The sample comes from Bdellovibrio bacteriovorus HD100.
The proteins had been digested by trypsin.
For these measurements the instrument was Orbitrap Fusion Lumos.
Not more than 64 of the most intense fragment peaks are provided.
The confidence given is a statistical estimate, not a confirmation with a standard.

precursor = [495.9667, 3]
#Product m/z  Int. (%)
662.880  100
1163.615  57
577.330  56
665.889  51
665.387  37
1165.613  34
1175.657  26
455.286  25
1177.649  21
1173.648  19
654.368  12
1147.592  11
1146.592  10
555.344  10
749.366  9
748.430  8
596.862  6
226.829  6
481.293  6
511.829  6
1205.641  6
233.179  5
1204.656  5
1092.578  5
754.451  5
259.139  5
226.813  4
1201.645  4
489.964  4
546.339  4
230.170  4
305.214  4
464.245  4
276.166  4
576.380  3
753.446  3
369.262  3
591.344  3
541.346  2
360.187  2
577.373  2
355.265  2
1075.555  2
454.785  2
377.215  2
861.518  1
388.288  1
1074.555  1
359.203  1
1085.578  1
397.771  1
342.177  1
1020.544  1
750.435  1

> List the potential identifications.
[+304.2071]-K[+304.2071]GDLSTTR (99%)

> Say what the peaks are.
276.166: y2+
377.215: y3+
464.245: y4+
577.330: y5+
369.262: b1++
397.771: b2++
455.286: b3++
511.829: b4++
555.344: b5++
259.139: y2-NH3+
359.203: y3-H2O+
360.187: y3-NH3+
546.339: b5-H2O++
596.862: b6-H2O++
489.964: parent-H2O+++
305.214: whole tag